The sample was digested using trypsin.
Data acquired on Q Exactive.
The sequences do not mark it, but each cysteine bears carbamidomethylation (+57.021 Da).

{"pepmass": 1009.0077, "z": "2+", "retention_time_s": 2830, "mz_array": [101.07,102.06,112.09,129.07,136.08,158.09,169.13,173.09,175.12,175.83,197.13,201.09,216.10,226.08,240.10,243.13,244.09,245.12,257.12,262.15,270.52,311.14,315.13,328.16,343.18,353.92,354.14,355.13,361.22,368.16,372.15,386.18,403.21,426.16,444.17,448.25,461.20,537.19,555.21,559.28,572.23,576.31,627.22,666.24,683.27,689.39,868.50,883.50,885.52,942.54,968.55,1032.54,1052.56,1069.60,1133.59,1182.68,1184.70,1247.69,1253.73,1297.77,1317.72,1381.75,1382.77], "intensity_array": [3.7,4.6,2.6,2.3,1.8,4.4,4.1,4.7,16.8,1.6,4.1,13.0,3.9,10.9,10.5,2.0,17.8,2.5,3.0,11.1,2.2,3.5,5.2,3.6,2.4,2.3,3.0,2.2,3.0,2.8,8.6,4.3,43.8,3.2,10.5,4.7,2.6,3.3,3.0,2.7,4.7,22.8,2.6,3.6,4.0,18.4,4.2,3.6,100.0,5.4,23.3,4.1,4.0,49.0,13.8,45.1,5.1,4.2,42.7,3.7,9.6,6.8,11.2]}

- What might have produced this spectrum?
  AENEQQALTM[+15.9949]PVIQSVSR, 99%

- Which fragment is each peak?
  175.12: y1; 262.15: y2; 361.22: y3; 448.25: y4; 576.31: y5; 689.39: y6; 885.52: y8; 1032.54: y9; 1317.72: y12; 201.09: b2; 315.13: b3; 444.17: b4; 572.23: b5; 158.09: y1-NH3; 245.12: y2-NH3; 868.50: y8-NH3; 968.55: y9-CH4SO; 1069.60: y10-CH4SO; 1182.68: y11-CH4SO; 426.16: b4-H2O; 555.21: b5-NH3; 683.27: b6-NH3; 173.09: a2; 169.13: internal PV-CO; 197.13: internal PV; 216.10: internal QS; 226.08: internal EN-H2O; 244.09: internal EN; 257.12: internal QQ; 328.16: internal QQA; 354.14: internal NEQ-H2O; 372.15: internal NEQ; 101.07: Q immonium; 102.06: E immonium; 112.09: R-NH3 immonium

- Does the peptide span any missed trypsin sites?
  No missed cleavages.